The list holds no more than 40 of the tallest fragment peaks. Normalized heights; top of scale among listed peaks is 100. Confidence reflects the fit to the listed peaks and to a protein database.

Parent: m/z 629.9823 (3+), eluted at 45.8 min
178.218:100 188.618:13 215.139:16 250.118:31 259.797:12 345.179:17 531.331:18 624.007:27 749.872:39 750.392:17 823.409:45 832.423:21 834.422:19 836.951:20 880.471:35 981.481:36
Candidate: ELFSEK[+114.0429]HASLQNSQR - 60%; or something else - 40%
Precursor neutral mass: 1886.925 Da
Interpreted peaks: y7+ 832.423, y13++ 823.409, b12++ 749.872, a2+ 215.139

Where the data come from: Species of origin: Homo sapiens. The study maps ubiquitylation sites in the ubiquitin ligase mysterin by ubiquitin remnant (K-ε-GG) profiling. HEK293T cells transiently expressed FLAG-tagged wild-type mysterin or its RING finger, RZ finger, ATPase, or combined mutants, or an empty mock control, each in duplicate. Enzyme: trypsin. Fragmentation by HCD; spectra measured on Orbitrap Fusion Lumos.